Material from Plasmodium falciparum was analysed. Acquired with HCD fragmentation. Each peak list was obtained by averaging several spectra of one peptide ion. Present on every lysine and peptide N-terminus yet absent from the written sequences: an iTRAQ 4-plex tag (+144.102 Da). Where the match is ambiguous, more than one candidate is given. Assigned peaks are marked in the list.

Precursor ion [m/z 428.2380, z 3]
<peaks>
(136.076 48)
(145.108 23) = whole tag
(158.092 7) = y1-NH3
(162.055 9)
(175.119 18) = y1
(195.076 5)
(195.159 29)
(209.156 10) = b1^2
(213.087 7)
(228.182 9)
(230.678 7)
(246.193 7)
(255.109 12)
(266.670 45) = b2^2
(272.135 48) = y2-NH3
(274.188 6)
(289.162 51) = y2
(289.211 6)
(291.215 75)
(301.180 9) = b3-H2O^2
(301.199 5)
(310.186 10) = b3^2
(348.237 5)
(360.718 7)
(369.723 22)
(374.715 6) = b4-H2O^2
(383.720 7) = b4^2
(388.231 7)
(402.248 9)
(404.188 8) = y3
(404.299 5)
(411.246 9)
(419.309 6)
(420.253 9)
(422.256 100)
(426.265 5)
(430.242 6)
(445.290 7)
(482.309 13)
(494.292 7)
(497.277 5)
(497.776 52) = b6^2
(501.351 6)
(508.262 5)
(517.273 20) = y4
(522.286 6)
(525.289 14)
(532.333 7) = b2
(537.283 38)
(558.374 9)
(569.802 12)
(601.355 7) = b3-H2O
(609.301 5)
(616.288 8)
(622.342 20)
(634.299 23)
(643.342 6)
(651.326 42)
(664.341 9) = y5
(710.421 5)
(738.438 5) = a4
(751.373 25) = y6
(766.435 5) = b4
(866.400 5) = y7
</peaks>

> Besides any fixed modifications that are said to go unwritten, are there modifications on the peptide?
Negative.

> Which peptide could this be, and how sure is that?
- KDSFLDNR, confident